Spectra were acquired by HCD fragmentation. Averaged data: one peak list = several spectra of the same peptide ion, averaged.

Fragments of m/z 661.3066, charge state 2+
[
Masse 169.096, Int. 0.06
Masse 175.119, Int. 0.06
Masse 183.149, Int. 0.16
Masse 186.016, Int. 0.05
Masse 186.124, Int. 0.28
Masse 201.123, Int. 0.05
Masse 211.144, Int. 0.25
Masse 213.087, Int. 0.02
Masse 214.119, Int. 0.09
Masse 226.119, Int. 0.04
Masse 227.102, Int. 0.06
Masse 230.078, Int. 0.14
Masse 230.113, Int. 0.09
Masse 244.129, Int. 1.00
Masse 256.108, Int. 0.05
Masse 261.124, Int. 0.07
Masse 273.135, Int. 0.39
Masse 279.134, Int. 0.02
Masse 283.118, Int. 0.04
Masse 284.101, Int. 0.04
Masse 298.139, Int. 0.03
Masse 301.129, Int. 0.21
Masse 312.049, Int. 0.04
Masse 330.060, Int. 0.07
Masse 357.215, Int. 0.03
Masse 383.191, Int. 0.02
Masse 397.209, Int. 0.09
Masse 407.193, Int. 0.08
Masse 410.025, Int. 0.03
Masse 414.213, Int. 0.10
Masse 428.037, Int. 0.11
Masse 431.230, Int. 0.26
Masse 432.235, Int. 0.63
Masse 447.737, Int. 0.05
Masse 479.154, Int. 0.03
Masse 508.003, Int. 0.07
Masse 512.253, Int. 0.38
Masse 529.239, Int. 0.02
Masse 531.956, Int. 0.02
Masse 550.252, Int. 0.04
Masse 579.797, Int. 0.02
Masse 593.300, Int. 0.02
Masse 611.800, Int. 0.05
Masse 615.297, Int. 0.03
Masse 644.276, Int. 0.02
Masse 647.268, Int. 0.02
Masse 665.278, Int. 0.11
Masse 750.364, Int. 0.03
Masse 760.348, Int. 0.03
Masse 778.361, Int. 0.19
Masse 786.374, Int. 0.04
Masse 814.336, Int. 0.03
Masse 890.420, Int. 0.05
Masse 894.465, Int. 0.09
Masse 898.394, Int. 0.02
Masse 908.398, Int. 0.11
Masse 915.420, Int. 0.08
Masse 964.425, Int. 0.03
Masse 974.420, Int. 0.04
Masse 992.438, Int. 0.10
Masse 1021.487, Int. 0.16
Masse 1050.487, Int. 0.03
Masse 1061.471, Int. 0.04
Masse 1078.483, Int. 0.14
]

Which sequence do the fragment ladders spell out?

The neutral mass calculated from the precursor m/z 661.3066 and charge 2+ is 1320.599 Da.

Reading from the C-terminal end, the y series starts at water plus a proton (19.018):
y2 244.129: +225.111 = a gap (could be P + Q, in either order)
y3 407.193: +163.064 = Y
y5 665.278: +258.085 = a gap consistent with E + E
y7 908.398: +243.120 = a gap (could be D + K, or G + W, or R + S, in either order)
y8 1021.487: +113.089 = L/I
Gap from the last y ion to MH+: 300.12 = a gap (could be H + Y, or N + W, in either order)

b fragments, read from the N-terminus, starting with one proton (1.007):
b2 301.129: +300.122 = a gap (could be H + Y, or N + W, in either order)
b3 414.213: +113.084 = L/I
b4 529.239: +115.026 = D
b6 786.374: +257.135 = a gap (could be A + W, or E + K, or R + T, in either order)
b7 915.420: +129.046 = E
b8 1078.483: +163.063 = Y
Gap between the last b ion and the whole peptide (MH+, less water): 225.11 = a gap (could be P + Q, in either order)

b 529.239 plus y 665.278 differs from the neutral mass plus two protons by 128.10 = K
b 786.374 plus y 665.278 differs from the neutral mass plus two protons by 129.04 = E

That gives (300.122 Da)LDKEEY(225.111 Da); these steps do not settle the rest. L = Leu or Ile.

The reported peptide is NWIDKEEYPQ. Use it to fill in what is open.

- NW: calculated 300.122, observed 300.122
- PQ: calculated 225.111, observed 225.111
Whole peptide: calculated 1320.599 Da, measured 1320.599.

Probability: 99%
Peak annotations: 226.12: y2-H2O+ | 227.10: y2-NH3+ | 244.13: y2+ | 261.12: int. YP | 273.14: a2+ | 283.12: b2-H2O+ | 284.10: b2-NH3+ | 301.13: b2+ | 357.22: int. IDK | 407.19: y3+ | 414.21: b3+ | 529.24: b4+ | 550.25: int. KEEY | 647.27: y5-H2O+ | 665.28: y5+ | 786.37: b6+ | 898.39: b7-NH3+ | 908.40: y7+ | 915.42: b7+ | 1021.49: y8+ | 1050.49: a8+ | 1078.48: b8+